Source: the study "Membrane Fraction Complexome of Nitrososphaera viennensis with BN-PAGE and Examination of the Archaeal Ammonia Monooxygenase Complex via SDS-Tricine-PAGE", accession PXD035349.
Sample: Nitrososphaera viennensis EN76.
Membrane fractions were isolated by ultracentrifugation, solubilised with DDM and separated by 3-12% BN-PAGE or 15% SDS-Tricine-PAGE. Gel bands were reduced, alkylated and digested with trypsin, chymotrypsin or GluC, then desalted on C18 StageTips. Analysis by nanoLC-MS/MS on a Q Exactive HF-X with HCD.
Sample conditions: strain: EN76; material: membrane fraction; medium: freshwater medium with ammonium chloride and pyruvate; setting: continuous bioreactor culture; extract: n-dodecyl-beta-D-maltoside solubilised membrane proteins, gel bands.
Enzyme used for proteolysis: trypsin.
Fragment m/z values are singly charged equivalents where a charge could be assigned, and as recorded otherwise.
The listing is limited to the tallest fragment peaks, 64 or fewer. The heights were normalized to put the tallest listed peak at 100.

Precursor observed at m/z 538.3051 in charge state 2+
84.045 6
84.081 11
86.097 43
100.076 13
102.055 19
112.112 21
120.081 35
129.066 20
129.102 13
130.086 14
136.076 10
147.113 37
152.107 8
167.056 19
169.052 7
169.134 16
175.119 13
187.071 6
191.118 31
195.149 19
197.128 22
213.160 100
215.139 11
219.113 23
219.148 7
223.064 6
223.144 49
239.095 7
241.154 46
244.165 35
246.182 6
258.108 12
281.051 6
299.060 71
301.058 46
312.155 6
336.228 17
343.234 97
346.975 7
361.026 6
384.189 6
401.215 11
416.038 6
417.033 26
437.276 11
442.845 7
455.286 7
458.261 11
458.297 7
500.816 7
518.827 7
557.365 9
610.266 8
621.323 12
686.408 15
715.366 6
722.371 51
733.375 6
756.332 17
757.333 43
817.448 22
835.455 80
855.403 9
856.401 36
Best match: (+26)-LTLTYDPVK
Chance of being right: 0.85
Other possibilities: other, 0.15
Intensity explained: 53%
Backbone bonds with an ion: 7 of 8
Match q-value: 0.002
Protein match: ABC uptake transporter, substrate-binding protein (NVIE_024150, A0A060HND3)
Residues whose order the peaks leave open: L1-T2
Fragment annotation:
84.081	imm. K-NH3
86.097	imm. L/I
112.112	a1
129.102	y1-H2O
130.086	y1-NH3
136.076	imm. Y
147.113	y1
169.134	int. PV-CO
197.128	int. PV
213.160	a2
215.139	int. TL
223.144	b2-H2O
241.154	b2
246.182	y2
312.155	int. DPV
336.228	b3-H2O
343.234	y3
437.276	b4-H2O
455.286	b4
458.261	y4
621.323	y5
715.366	b6-H2O
722.371	y6
733.375	b6
817.448	y7-H2O
835.455	y7